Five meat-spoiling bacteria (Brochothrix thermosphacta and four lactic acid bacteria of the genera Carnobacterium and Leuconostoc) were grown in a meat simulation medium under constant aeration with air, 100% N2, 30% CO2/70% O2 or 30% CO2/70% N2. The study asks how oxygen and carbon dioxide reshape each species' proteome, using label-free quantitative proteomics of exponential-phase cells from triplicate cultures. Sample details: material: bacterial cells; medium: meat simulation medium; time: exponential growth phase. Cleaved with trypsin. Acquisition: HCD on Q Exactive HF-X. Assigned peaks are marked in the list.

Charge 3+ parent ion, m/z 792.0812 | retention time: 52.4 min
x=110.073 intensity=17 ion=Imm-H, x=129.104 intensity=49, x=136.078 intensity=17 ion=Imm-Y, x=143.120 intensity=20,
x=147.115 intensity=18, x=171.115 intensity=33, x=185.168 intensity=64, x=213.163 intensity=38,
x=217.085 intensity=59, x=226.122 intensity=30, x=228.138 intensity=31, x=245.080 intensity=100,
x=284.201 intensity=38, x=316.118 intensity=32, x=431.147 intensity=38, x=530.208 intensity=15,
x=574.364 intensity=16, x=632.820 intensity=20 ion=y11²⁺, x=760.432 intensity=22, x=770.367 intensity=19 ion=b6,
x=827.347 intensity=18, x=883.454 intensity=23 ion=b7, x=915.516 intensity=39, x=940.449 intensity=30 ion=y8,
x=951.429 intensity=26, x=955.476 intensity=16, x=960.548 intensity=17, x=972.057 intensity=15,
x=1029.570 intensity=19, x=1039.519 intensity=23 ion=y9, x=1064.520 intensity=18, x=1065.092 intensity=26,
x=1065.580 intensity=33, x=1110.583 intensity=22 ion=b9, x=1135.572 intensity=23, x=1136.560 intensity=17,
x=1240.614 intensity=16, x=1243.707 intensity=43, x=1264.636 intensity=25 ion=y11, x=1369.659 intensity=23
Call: HYNQLNLLNPQVIDTESGYR
ID confidence: very likely, 90%
Other contenders: none found
PTMs: none
Elemental formula: C104H160N30O34
Theoretical neutral mass: 2373.1713 Da
Precursor mass error: +21.2 ppm
Bonds covered: 5 of 19
Protein match: HTH merR-type domain-containing protein (CKN69_04425, A0A2R7ZV68)
Location: 20-39
Taxon: Carnobacterium divergens
Residues the ladder does not order: H1-N6, L8-N9, P10-Q11, I13-R20